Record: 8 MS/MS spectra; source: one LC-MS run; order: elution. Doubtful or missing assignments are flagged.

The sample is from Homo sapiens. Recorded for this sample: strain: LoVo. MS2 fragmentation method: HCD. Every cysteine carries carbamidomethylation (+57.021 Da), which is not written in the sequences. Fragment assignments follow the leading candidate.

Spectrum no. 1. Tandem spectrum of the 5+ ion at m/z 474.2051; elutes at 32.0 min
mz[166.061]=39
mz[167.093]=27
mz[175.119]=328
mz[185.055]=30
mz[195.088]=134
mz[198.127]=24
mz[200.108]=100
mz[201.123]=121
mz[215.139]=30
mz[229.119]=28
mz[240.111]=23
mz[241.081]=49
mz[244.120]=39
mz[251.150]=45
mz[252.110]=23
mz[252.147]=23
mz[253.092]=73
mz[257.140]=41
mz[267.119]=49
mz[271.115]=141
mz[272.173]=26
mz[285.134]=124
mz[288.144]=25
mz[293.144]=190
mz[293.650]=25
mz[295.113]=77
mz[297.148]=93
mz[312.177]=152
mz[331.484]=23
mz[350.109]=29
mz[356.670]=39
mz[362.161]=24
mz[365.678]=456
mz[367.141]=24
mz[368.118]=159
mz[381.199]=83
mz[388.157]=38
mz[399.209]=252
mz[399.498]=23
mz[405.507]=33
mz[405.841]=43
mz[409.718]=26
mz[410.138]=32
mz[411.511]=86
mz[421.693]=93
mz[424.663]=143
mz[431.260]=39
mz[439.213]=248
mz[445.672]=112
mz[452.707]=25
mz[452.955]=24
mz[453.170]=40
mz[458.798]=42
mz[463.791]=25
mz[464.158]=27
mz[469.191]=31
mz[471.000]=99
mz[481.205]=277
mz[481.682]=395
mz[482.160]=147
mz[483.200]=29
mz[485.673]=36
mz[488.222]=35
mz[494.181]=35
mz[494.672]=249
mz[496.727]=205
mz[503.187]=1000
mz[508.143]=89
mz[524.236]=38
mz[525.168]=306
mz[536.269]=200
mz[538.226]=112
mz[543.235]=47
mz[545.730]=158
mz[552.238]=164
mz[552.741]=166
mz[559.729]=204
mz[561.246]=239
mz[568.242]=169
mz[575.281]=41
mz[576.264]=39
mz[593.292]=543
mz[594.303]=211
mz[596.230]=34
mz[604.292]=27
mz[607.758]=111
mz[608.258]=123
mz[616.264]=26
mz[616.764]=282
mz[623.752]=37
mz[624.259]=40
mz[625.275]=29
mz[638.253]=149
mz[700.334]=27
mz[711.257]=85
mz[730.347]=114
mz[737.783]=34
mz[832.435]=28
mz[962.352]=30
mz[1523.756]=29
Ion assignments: 175.119: y1, 312.177: y2, 399.209: y3, 200.108: y3(2+), 536.269: y4, 593.292: y5, 297.148: y5(2+), 730.347: y6, 365.678: y6(2+), 244.120: y6(3+), 439.213: y7(2+), 293.144: y7(3+), 496.727: y8(2+), 331.484: y8(3+), 561.246: y9(2+), 625.275: y10(2+), 295.113: b3, 410.138: b4, 525.168: b5, 638.253: b6, 388.157: b7(2+), 445.672: b8(2+), 503.187: b9(2+), 559.729: b10(2+), 623.752: b11(2+), 381.199: y3-H2O, 575.281: y5-H2O, 576.264: y5-NH3, 288.144: y5-H2O(2+), 356.670: y6-H2O(2+), 552.238: y9-H2O(2+), 616.264: y10-H2O(2+), 616.764: y10-NH3(2+), 494.181: b9-H2O(2+), 267.119: a3, 167.093: int GH-CO, 195.088: int GH, 201.123: int DL-CO, 229.119: int DL, 251.150: int LH, 253.092: int HD, 257.140: int FH-CO, 285.134: int FH, 368.118: int HDD, 481.205: int HDDL, 552.741: y9-H2O(2+)+i, 624.259: b11(2+)+i
Interpretation: [+43.0058]-GGHDDLHDDLQEDFHGHSHR
How sure: 0.99
Bonds covered: 17 of 19 | From protein: Zinc transporter SLC39A7 (SLC39A7, Q92504) | Residues the ladder does not order: G1-H3

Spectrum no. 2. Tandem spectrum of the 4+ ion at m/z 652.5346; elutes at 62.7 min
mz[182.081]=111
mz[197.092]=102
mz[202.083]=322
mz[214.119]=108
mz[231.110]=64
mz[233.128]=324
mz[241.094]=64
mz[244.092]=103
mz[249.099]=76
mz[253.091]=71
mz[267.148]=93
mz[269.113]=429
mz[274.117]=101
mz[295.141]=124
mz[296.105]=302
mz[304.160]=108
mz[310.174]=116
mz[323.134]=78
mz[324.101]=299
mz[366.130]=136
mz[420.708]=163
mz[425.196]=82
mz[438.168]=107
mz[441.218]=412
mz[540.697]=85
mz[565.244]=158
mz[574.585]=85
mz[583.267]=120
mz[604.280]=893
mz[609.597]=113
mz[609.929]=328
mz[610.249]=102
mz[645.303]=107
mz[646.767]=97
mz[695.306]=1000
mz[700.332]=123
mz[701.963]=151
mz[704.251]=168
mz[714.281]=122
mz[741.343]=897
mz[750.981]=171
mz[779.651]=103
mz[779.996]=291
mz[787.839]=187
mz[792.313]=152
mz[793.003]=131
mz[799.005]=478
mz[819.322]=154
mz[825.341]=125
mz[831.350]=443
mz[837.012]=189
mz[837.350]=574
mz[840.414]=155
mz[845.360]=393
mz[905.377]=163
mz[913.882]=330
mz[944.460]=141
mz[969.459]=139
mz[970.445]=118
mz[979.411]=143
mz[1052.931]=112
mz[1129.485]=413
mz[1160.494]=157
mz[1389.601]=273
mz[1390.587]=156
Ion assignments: 304.160: y2, 441.218: y3, 604.280: y4, 741.343: y5, 840.414: y6, 420.708: y6(2+), 969.459: y7, 1129.485: y8, 565.244: y8(2+), 646.767: y9(2+), 1389.601: y10, 695.306: y10(2+), 787.839: y12(2+), 845.360: y13(2+), 913.882: y14(2+), 609.597: y14(3+), 779.651: y18(3+), 214.119: b2, 905.377: y14-NH3(2+), 1160.494: y18-NH3(2+), 197.092: b2-NH3, 253.091: int HD, 267.148: int FF-CO, 295.141: int FF, 296.105: int YC-CO, 324.101: int YC
Interpretation: VNGSFFEHDGQPYCEVHYHER
How sure: 0.99
Bonds covered: 14 of 20 | From protein: Paxillin (PXN, P49023) | Residues the ladder does not order: V1-N2, S4-E7, G10-Q11, E20-R21

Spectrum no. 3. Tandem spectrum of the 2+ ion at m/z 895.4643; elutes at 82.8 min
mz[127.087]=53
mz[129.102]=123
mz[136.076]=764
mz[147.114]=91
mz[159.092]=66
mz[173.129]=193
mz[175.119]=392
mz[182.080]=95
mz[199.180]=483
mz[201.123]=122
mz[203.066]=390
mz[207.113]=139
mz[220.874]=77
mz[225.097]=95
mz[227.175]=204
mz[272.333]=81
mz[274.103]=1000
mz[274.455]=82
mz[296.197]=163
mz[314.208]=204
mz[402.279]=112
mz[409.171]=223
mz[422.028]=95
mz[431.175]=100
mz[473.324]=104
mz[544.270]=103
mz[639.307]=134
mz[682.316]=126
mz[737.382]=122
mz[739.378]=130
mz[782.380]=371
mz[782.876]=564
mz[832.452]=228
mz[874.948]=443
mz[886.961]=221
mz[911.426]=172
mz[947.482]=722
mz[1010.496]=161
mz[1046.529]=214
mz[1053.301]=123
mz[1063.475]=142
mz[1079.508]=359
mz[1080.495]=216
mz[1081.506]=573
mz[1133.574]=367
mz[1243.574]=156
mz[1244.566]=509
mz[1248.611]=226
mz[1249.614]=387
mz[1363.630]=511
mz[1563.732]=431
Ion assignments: 175.119: y1, 402.279: y3, 473.324: y4, 832.452: y7, 947.482: y8, 1046.529: y9, 1133.574: y10, 1248.611: y11, 1363.630: y12, 682.316: y12(2+), 1563.732: y14, 782.380: y14(2+), 227.175: b2, 314.208: b3, 296.197: b3-H2O, 199.180: a2, 886.961: p-NH3(2+), 431.175: int SLDD, 782.876: y14(2+)+i
Interpretation: LLSLDDSVDETEAVKR
How sure: 0.99
Bonds covered: 11 of 15 | From protein: Serrate RNA effector molecule homolog (SRRT, Q9BXP5) | Residues the ladder does not order: E10-E12, V14-K15

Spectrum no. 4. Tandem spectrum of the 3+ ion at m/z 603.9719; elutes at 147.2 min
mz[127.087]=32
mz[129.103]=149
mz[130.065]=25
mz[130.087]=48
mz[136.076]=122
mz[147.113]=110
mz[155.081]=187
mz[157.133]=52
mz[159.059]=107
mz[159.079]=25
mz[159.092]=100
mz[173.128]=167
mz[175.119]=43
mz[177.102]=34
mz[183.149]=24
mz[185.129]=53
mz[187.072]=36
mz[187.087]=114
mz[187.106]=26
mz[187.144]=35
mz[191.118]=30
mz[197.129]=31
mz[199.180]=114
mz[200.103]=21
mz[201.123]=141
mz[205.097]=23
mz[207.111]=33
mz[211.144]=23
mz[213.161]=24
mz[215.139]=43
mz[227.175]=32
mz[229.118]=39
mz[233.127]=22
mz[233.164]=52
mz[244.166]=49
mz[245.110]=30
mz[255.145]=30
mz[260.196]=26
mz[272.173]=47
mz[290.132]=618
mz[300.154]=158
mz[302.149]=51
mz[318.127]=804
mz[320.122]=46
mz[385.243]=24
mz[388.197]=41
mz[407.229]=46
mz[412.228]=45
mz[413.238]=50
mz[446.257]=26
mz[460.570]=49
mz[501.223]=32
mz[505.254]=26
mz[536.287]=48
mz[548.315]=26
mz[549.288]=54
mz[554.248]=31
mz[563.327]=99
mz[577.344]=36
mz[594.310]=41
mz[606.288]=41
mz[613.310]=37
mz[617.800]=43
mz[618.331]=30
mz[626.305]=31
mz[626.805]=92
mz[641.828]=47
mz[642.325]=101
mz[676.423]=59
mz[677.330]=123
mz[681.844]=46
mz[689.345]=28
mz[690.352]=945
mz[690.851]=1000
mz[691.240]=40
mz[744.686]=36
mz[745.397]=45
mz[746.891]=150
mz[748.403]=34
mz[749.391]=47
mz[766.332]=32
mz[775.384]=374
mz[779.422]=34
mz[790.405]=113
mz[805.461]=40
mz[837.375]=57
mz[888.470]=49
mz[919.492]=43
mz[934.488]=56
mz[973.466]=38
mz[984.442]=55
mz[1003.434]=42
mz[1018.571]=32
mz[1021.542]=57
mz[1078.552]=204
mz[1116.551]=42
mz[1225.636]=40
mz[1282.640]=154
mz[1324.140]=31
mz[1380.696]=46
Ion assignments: 147.113: y1, 407.229: y3, 563.327: y4, 676.423: y5, 805.461: y6, 934.488: y7, 1021.542: y8, 1078.552: y9, 1225.636: y10, 613.310: y10(2+), 1282.640: y11, 641.828: y11(2+), 690.352: y12(2+), 460.570: y12(3+), 746.891: y13(2+), 318.127: b2, 129.103: y1-H2O, 130.087: y1-NH3, 681.844: y12-NH3(2+), 290.132: a2, 127.087: int PG-CO, 155.081: int PG, 177.102: int GF-CO, 183.149: int IP-CO, 205.097: int GF, 211.144: int IP, 302.149: int PGF, 136.076: imm. Y, 159.092: imm. W, 690.851: y12(2+)+i
Interpretation: MWIPGFGSEEIRPYK
How sure: 0.99
Bonds covered: 12 of 14 | From protein: Transcription initiation factor TFIID subunit 12 (TAF12, Q16514) | Residues the ladder does not order: M1-W2, P13-Y14

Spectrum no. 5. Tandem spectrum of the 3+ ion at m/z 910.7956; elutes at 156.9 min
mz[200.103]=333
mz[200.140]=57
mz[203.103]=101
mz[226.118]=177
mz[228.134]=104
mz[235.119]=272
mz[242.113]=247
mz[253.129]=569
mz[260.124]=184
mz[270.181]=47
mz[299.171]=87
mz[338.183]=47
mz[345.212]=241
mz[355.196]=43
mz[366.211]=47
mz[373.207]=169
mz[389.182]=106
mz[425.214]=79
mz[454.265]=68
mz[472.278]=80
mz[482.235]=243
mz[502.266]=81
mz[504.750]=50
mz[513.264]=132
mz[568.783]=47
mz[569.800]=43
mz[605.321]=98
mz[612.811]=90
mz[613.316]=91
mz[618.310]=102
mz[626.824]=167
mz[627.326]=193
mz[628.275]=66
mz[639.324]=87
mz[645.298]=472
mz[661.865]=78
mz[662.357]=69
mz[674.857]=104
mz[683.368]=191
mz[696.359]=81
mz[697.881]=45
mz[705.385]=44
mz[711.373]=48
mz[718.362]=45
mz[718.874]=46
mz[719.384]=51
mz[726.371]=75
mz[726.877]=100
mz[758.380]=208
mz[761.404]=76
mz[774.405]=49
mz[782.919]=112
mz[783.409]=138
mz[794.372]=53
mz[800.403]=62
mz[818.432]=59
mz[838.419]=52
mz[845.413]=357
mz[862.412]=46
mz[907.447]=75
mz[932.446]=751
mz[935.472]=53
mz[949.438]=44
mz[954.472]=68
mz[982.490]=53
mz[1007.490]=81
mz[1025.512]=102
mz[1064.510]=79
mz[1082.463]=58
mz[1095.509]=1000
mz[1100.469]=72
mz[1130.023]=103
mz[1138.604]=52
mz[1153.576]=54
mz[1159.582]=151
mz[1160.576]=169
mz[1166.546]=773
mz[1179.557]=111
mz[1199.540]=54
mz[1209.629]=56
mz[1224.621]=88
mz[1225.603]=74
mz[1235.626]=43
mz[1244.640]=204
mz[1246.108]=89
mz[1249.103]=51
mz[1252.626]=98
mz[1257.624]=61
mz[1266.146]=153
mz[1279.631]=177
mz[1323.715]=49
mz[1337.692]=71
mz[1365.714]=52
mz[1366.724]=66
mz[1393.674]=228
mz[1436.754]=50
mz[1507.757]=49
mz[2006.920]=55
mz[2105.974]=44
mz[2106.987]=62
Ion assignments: 338.183: y2, 482.235: y4, 645.298: y5, 758.380: y6, 845.413: y7, 932.446: y8, 1095.509: y9, 1166.546: y10, 1279.631: y11, 1393.674: y12, 1266.146: y22(2+), 200.103: b2, 425.214: b4, 838.419: b7, 1153.576: b10, 1224.621: b11, 612.811: b11(2+), 1337.692: b12, 726.371: b13(2+), 782.919: b14(2+), 818.432: b15(2+), 628.275: y5-NH3, 1257.624: y22-NH3(2+), 568.783: b10-NH3(2+), 774.405: b14-NH3(2+), 200.140: int LN-CO, 226.118: int QP, 228.134: int LN, 299.171: int ALN, 389.182: int PQY, 502.266: int PQYL, 639.324: int PQYLH, 613.316: b11(2+)+i, 726.877: b13(2+)+i
Interpretation: AQPQYLHGSK[+43.0058]ALNLAYSSIYGSYR
How sure: 0.65
Alternative assignments: [+43.0058]-AQPQYLHGSKALNLAYSSIYGSYR, probability 0.30
Localization is not certain.
From protein: Cytoplasmic FMR1-interacting protein 1 (CYFIP1, Q7L576)

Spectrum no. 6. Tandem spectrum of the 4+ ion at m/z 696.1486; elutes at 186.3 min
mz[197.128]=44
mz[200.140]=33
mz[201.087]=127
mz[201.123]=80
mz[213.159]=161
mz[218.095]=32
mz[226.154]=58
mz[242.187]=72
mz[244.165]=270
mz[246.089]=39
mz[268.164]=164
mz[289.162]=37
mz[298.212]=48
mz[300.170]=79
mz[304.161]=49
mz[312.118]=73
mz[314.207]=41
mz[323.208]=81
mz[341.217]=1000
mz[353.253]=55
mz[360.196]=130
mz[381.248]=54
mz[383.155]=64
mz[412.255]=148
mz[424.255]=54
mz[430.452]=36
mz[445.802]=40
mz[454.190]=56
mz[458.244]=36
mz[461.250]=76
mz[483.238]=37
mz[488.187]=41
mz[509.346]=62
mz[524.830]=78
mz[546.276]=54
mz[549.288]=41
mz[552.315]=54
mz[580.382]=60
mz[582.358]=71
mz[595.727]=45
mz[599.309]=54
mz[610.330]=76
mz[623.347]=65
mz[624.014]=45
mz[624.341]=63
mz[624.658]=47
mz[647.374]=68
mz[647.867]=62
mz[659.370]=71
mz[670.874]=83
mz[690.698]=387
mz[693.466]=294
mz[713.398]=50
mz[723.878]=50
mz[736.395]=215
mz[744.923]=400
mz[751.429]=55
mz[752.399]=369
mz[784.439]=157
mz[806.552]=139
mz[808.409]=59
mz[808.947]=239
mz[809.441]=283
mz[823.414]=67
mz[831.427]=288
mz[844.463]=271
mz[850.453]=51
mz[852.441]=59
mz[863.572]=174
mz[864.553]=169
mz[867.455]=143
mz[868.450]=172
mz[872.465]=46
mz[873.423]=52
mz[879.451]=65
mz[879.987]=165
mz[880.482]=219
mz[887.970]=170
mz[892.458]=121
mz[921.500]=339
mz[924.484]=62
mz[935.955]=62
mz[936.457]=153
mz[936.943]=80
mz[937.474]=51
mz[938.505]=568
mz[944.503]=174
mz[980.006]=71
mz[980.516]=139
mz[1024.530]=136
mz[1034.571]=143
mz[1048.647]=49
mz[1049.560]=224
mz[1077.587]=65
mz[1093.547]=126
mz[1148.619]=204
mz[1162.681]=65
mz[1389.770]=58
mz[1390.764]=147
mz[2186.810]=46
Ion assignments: 244.165: y2, 341.217: y3, 412.255: y4, 582.358: y6, 713.398: y7, 784.439: y8, 921.500: y9, 461.250: y9(2+), 1034.571: y10, 1148.619: y11, 610.330: y12(2+), 1389.770: y14, 744.923: y15(2+), 867.455: y17(2+), 298.212: b3, 580.382: b6, 693.466: b7, 806.552: b8, 863.572: b9, 1048.647: b11, 524.830: b11(2+), 1162.681: b12, 647.374: b13(2+), 226.154: y2-H2O, 323.208: y3-H2O, 736.395: y15-NH3(2+), 980.006: y20-NH3(2+), 808.947: b17-NH3(2+), 268.164: int PGL, 381.248: int PGLI, 552.315: int PGLIGN, 980.516: y20-NH3(2+)+i
Interpretation: LALKPGLIGNANMVGLANLHAMGIAPPK
How sure: 0.99
Bonds covered: 19 of 27 | From protein: U4/U6 small nuclear ribonucleoprotein Prp3 (PRPF3, O43395) | Residues the ladder does not order: L1-L3, K4-G6, N10-A11, G15-L16, G23-I24, P27-K28

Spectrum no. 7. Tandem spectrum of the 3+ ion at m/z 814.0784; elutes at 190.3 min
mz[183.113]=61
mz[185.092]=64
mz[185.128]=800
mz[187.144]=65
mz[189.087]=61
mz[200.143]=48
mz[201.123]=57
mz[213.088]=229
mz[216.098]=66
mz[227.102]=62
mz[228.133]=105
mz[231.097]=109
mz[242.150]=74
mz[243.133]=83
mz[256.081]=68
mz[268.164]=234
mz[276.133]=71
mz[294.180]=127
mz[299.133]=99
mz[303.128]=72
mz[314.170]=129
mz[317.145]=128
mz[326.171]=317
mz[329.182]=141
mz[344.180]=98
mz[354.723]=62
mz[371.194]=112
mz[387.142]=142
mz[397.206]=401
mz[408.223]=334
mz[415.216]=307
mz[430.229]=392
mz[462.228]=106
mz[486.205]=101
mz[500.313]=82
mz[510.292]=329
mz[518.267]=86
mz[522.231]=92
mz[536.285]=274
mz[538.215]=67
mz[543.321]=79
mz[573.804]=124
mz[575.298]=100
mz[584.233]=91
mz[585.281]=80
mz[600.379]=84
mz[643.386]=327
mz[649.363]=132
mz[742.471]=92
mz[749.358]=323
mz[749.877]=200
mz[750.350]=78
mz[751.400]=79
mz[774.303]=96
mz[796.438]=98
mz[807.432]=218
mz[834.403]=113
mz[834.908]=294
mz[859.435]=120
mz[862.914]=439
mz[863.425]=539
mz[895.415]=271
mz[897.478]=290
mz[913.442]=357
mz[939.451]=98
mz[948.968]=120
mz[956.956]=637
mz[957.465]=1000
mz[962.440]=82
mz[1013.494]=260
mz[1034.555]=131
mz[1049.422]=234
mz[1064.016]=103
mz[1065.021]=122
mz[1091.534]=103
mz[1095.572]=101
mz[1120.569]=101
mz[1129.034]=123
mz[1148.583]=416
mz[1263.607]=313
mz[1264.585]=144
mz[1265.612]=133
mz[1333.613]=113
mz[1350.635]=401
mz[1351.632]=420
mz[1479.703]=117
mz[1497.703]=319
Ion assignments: 294.180: y2, 408.223: y3, 536.285: y4, 649.363: y5, 796.438: y6, 897.478: y7, 1148.583: y10, 1263.607: y11, 1350.635: y12, 1497.703: y13, 749.358: y13(2+), 834.403: y15(2+), 862.914: y16(2+), 913.442: y17(2+), 956.956: y18(2+), 1013.494: y19(2+), 1064.016: y20(2+), 185.128: b2, 314.170: b3, 415.216: b4, 518.267: y4-H2O, 1333.613: y12-NH3, 1479.703: y13-H2O, 397.206: b4-H2O, 510.292: b5-H2O, 1065.021: b21-H2O(2+), 183.113: int LS-H2O, 189.087: int ST, 201.123: int LS, 213.088: int ET-H2O, 216.098: int TGG, 228.133: int GGL, 231.097: int ET, 242.150: int LQ, 243.133: int LE, 303.128: int STGG, 326.171: int LET-H2O, 329.182: int TGGL, 344.180: int LET, 957.465: y18(2+)+i, 1351.632: y12+i
Interpretation: ALETLSTGGLFSDGGHTFLQNFK
How sure: 0.99
Bonds covered: 17 of 22 | From protein: Fatty-acid amide hydrolase 1 (FAAH, O00519) | Residues the ladder does not order: A1-L2, G9-L10, G14-H16, F22-K23

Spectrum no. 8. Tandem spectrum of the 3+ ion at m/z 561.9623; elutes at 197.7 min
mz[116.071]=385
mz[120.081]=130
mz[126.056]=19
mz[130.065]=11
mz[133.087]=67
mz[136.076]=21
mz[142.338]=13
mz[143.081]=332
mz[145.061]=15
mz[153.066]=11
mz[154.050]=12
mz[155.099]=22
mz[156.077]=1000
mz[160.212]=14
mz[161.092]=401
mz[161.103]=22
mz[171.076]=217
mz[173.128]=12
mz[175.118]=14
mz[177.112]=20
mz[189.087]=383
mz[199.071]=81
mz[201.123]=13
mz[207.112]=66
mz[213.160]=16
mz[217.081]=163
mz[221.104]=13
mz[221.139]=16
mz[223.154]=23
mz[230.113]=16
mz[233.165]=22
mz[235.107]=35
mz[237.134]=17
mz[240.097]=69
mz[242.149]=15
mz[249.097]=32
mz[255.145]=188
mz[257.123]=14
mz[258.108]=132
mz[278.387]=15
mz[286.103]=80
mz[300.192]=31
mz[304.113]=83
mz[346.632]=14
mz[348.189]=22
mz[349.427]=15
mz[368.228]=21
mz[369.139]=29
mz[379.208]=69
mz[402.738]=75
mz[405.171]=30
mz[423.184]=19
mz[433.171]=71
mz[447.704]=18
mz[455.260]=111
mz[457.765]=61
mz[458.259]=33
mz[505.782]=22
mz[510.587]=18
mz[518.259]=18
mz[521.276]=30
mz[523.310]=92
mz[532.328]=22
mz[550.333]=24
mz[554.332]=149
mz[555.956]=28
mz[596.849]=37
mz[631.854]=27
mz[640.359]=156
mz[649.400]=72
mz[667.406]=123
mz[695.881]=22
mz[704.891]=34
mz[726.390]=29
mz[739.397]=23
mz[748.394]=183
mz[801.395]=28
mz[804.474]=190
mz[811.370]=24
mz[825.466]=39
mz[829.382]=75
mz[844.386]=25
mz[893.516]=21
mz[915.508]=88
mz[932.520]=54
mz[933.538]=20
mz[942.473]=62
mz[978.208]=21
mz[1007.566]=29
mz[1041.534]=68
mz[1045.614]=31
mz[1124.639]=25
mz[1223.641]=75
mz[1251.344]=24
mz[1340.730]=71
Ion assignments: 156.077: y1, 255.145: y2, 368.228: y3, 455.260: y4, 554.332: y5, 667.406: y6, 804.474: y7, 402.738: y7(2+), 932.520: y8, 1045.614: y9, 523.310: y9(2+), 596.849: y10(2+), 640.359: y11(2+), 704.891: y12(2+), 748.394: y13(2+), 189.087: b2, 237.134: y2-H2O, 649.400: y6-H2O, 915.508: y8-NH3, 457.765: y8-H2O(2+), 458.259: y8-NH3(2+), 631.854: y11-NH3(2+), 695.881: y12-H2O(2+), 739.397: y13-H2O(2+), 171.076: b2-H2O, 258.108: b3-H2O, 161.092: a2, 555.956: p-H2O(3+), 173.128: int SL-CO, 199.071: int SE-H2O, 201.123: int SL, 207.112: int SF-CO, 213.160: int IV, 217.081: int SE, 235.107: int SF, 242.149: int IQ, 286.103: int SES-H2O, 300.192: int IVS, 304.113: int SES, 348.189: int SFI, 379.208: int IQH, 120.081: imm. F
Interpretation: STSESFIQHIVSLVH
How sure: 0.99
Bonds covered: 13 of 14 | From protein: Bcl-2-associated transcription factor 1 (BCLAF1, Q9NYF8) | Residues the ladder does not order: S1-T2